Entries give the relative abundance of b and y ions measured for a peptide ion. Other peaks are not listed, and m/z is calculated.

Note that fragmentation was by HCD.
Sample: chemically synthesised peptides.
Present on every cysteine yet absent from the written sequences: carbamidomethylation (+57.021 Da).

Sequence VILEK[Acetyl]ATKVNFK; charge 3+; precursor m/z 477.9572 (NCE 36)
147.113 45 <y(1)>
213.160 41 <b(2)>
294.181 41 <y(2)>
408.224 45 <y(3)>
489.293 71 <y(8)(2+)>
507.293 36 <y(4)>
553.814 31 <y(9)(2+)>
610.356 43 <y(10)(2+)>
635.388 25 <y(5)>
666.898 4 <y(11)(2+)>
736.435 64 <y(6)>
807.472 100 <y(7)>
977.578 52 <y(8)>
1106.620 21 <y(9)>

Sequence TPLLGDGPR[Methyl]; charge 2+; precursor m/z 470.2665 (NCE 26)
189.135 2 <y(1)>
199.108 24 <b(2)>
286.187 1 <y(2)>
312.192 42 <b(3)>
343.209 32 <y(3)>
371.216 6 <y(7)(2+)>
419.743 85 <y(8)(2+)>
425.276 19 <b(4)>
458.236 7 <y(4)>
482.297 2 <b(5)>
515.257 100 <y(5)>
597.324 6 <b(6)>
628.341 70 <y(6)>
741.425 45 <y(7)>
751.398 1 <b(8)>
838.478 5 <y(8)>

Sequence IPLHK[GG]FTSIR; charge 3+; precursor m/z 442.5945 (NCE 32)
175.119 18 <y(1)>
211.144 10 <b(2)>
288.203 5 <y(2)>
312.179 2 <y(5)(2+)>
375.235 20 <y(3)>
433.248 5 <y(6)(2+)>
476.283 41 <y(4)>
501.778 100 <y(7)(2+)>
558.320 30 <y(8)(2+)>
606.846 93 <y(9)(2+)>
623.351 55 <y(5)>
865.489 50 <y(6)>
1002.548 24 <y(7)>
1038.573 2 <b(8)>
1115.632 6 <y(8)>

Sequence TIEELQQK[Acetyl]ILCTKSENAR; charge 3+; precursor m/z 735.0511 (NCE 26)
175.119 2 <y(1)>
215.139 15 <b(2)>
344.182 5 <b(3)>
473.224 5 <b(4)>
483.227 10 <y(8)(2+)>
539.769 8 <y(9)(2+)>
576.274 4 <y(5)>
586.308 2 <b(5)>
596.311 8 <y(10)(2+)>
681.364 10 <y(11)(2+)>
745.393 17 <y(12)(2+)>
809.422 28 <y(13)(2+)>
865.965 26 <y(14)(2+)>
930.486 25 <y(15)(2+)>
965.447 3 <y(8)>
995.007 100 <y(16)(2+)>
1012.531 2 <b(8)>
1078.531 7 <y(9)>
1191.615 2 <y(10)>

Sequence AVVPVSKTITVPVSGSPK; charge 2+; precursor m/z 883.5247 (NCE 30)
147.113 6 <y(1)>
171.113 28 <b(2)>
244.166 22 <y(2)>
270.181 11 <b(3)>
331.198 7 <y(3)>
367.234 7 <b(4)>
388.219 2 <y(4)>
475.251 6 <y(5)>
607.361 2 <y(12)(2+)>
650.877 15 <y(13)(2+)>
671.372 52 <y(7)>
748.938 100 <y(15)(2+)>
770.441 10 <y(8)>
798.472 21 <y(16)(2+)>
871.488 24 <y(9)>
984.572 16 <y(10)>
1085.620 37 <y(11)>
1095.677 3 <b(11)>
1213.715 9 <y(12)>
1300.747 16 <y(13)>
1496.868 25 <y(15)>

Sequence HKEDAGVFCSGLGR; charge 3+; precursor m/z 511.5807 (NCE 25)
175.119 1 <y(1)>
232.140 6 <y(2)>
245.143 3 <y(5)(2+)>
266.161 3 <b(2)>
319.648 4 <b(6)(2+)>
325.158 25 <y(6)(2+)>
345.224 5 <y(3)>
369.182 38 <b(7)(2+)>
398.692 54 <y(7)(2+)>
402.246 33 <y(4)>
442.717 14 <b(8)(2+)>
489.278 93 <y(5)>
510.231 4 <b(4)>
512.256 29 <y(10)(2+)>
522.732 9 <b(9)(2+)>
566.248 3 <b(10)(2+)>
581.268 3 <b(5)>
638.289 20 <b(6)>
649.309 100 <y(6)>
651.301 7 <b(12)(2+)>
737.358 58 <b(7)>
796.377 71 <y(7)>
884.426 17 <b(8)>
895.445 3 <y(8)>
1044.457 1 <b(9)>

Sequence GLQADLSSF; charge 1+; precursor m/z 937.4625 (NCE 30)
166.086 17 <y(1)>
171.113 37 <b(2)>
299.171 100 <b(3)>
340.150 9 <y(3)>
370.208 30 <b(4)>
485.235 57 <b(5)>
598.320 34 <b(6)>
685.352 18 <b(7)>

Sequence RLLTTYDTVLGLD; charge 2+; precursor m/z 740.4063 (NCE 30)
134.045 7 <y(1)>
247.129 39 <y(2)>
304.150 15 <y(3)>
383.277 5 <b(3)>
417.234 24 <y(4)>
432.235 5 <b(7)(2+)>
482.759 35 <b(8)(2+)>
484.324 6 <b(4)>
532.293 12 <b(9)(2+)>
585.372 6 <b(5)>
588.835 7 <b(10)(2+)>
617.350 7 <y(6)>
748.435 11 <b(6)>
863.462 31 <b(7)>
964.510 50 <b(8)>
1063.578 89 <b(9)>
1176.662 54 <b(10)>
1233.684 100 <b(11)>

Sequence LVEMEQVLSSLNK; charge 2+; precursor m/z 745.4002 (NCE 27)
147.113 8 <y(1)>
213.160 82 <b(2)>
261.156 20 <y(2)>
342.202 55 <b(3)>
374.240 9 <y(3)>
461.272 30 <y(4)>
473.243 9 <b(4)>
548.304 70 <y(5)>
574.803 2 <y(10)(2+)>
602.285 10 <b(5)>
639.324 7 <y(11)(2+)>
661.388 67 <y(6)>
688.858 4 <y(12)(2+)>
730.344 18 <b(6)>
760.456 43 <y(7)>
829.412 18 <b(7)>
888.515 44 <y(8)>
942.496 6 <b(8)>
1017.557 54 <y(9)>
1029.529 4 <b(9)>
1148.598 59 <y(10)>
1277.641 100 <y(11)>
1343.688 1 <b(12)>
1376.709 6 <y(12)>

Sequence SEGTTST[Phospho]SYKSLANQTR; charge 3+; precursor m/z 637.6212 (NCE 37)
175.119 16 <y(1)>
217.082 45 <b(2)>
274.103 9 <b(3)>
276.167 5 <y(2)>
404.225 8 <y(3)>
459.262 6 <y(8)(2+)>
518.268 20 <y(4)>
584.309 9 <y(10)(2+)>
589.305 45 <y(5)>
702.389 30 <y(6)>
789.421 100 <y(7)>
917.516 39 <y(8)>
1080.580 25 <y(9)>
1167.612 16 <y(10)>

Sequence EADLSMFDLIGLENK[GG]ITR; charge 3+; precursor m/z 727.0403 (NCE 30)
175.119 6 <y(1)>
201.087 6 <b(2)>
276.167 11 <y(2)>
316.114 16 <b(3)>
389.251 8 <y(3)>
437.741 2 <y(6)(2+)>
494.283 3 <y(7)(2+)>
516.230 2 <b(5)>
522.793 8 <y(8)(2+)>
579.336 11 <y(9)(2+)>
631.389 5 <y(4)>
635.878 5 <y(10)(2+)>
647.271 1 <b(6)>
693.391 6 <y(11)(2+)>
745.432 16 <y(5)>
766.925 17 <y(12)(2+)>
832.445 10 <y(13)(2+)>
874.474 29 <y(6)>
875.961 20 <y(14)(2+)>
909.366 4 <b(8)>
932.503 2 <y(15)(2+)>
987.558 15 <y(7)>
990.017 2 <y(16)(2+)>
1022.450 2 <b(9)>
1044.580 100 <y(8)>
1157.664 24 <y(9)>
1192.555 1 <b(11)>
1270.748 4 <y(10)>
1385.775 4 <y(11)>
1532.843 2 <y(12)>

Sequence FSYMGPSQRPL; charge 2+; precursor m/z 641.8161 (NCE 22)
229.155 10 <y(2)>
235.108 8 <b(2)>
349.203 2 <y(6)(2+)>
377.714 4 <y(7)(2+)>
385.256 7 <y(3)>
398.171 32 <b(3)>
443.234 9 <y(8)(2+)>
513.314 3 <y(4)>
524.766 36 <y(9)(2+)>
527.742 2 <b(9)(2+)>
529.212 10 <b(4)>
568.282 4 <y(10)(2+)>
586.233 9 <b(5)>
600.346 2 <y(5)>
697.399 52 <y(6)>
754.421 100 <y(7)>
885.461 34 <y(8)>
898.376 1 <b(8)>
1048.524 11 <y(9)>
1054.477 9 <b(9)>
1135.556 4 <y(10)>

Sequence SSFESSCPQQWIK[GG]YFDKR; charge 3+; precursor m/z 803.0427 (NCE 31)
175.071 14 <b(2)>
175.119 14 <y(1)>
303.214 55 <y(2)>
322.140 7 <b(3)>
418.241 7 <y(3)>
451.182 9 <b(4)>
485.759 4 <y(6)(2+)>
538.214 3 <b(5)>
542.301 5 <y(7)(2+)>
565.309 10 <y(4)>
635.341 5 <y(8)(2+)>
699.370 4 <y(9)(2+)>
728.373 20 <y(5)>
763.399 4 <y(10)(2+)>
811.926 100 <y(11)(2+)>
891.941 25 <y(12)(2+)>
935.457 30 <y(13)(2+)>
970.510 29 <y(6)>
978.973 72 <y(14)(2+)>
1043.494 33 <y(15)(2+)>
1083.595 17 <y(7)>
1117.028 10 <y(16)(2+)>
1160.544 1 <y(17)(2+)>
1269.674 14 <y(8)>
1397.732 8 <y(9)>
1525.791 2 <y(10)>
1622.844 4 <y(11)>

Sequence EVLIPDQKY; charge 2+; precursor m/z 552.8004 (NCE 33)
182.081 31 <y(1)>
229.118 46 <b(2)>
310.176 13 <y(2)>
325.661 9 <y(5)(2+)>
342.202 27 <b(3)>
438.235 13 <y(3)>
455.286 1 <b(4)>
553.262 6 <y(4)>
650.314 100 <y(5)>
763.398 15 <y(6)>
876.483 8 <y(7)>
923.520 4 <b(8)>